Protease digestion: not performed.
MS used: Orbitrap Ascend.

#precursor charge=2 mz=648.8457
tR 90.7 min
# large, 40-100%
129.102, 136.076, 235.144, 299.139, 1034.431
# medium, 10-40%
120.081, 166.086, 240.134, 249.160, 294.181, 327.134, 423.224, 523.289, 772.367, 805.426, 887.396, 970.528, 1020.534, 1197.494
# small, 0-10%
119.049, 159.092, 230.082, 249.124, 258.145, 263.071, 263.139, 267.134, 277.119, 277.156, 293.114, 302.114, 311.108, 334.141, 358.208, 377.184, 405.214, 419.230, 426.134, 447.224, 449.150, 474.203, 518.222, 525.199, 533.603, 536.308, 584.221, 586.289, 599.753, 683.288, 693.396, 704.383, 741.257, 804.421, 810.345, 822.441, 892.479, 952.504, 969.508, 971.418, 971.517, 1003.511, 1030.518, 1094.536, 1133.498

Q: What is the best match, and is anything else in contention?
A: LYQDQILEKF
How sure: almost certain
Competing matches: none in contention

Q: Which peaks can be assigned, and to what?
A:
120.08 → F immonium
136.08 → Y immonium
166.09 → y1+
249.16 → a2+
277.16 → b2+
294.18 → y2+
405.21 → b3+
423.22 → y3+
536.31 → y4+
892.48 → y7+
1003.51 → b8+
1020.53 → y8+
Probably co-isolated: YYFEGIKQTF, charge 2, m/z 648.32; its peaks: y2+ 267.13, b2+ 327.13, b3+ 474.20, y4+ 523.29, y6+ 693.40, y7+ 822.44, y8+ 969.51